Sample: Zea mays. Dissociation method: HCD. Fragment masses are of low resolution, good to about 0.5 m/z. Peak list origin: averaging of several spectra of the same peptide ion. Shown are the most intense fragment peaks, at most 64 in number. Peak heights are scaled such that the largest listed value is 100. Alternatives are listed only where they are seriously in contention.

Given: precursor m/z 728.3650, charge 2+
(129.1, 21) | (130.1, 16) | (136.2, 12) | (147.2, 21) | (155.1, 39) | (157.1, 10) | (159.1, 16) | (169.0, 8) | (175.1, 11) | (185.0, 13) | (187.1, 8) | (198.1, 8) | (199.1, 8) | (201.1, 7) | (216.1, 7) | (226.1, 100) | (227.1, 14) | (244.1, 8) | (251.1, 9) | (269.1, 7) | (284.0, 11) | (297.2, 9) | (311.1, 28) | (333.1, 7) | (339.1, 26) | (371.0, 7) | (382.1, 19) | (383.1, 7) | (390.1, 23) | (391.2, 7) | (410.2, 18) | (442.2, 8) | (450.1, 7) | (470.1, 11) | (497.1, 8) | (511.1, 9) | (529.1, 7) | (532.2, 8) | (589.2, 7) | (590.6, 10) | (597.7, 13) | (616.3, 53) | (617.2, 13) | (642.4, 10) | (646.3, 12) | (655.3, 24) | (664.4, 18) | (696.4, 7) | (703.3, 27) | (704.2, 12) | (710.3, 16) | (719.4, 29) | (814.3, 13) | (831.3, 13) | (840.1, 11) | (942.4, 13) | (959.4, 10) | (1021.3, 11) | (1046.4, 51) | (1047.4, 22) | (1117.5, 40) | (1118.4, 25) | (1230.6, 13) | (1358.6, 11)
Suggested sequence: PGALASQQSPEGWK
Match confidence: firm, 99%
PTMs: none
Molecular formula: C64H98N18O21
Theoretical neutral mass: 1454.7154 Da
Backbone bonds with an ion: 12 of 13
Order not fixed by the main ion series: P10-E11
Peak identities:
ion	m/z
y1-H2O	129.1
y1	147.2
b2	155.1
W immonium	159.1
a3	198.1
b3	226.1
a4	311.1
y2	333.1
b4	339.1
a5	382.1
y3	390.1
y3 isotope	391.2
b5	410.2
b6	497.1
y5	616.3
y5 isotope	617.2
y12-H2O++	642.4
y6	703.3
y6 isotope	704.2
prec-H2O++	719.4
y7-NH3	814.3
y7	831.3
y8-NH3	942.4
y8	959.4
y9	1046.4
y9 isotope	1047.4
y10	1117.5
y10 isotope	1118.4
y11	1230.6
y13	1358.6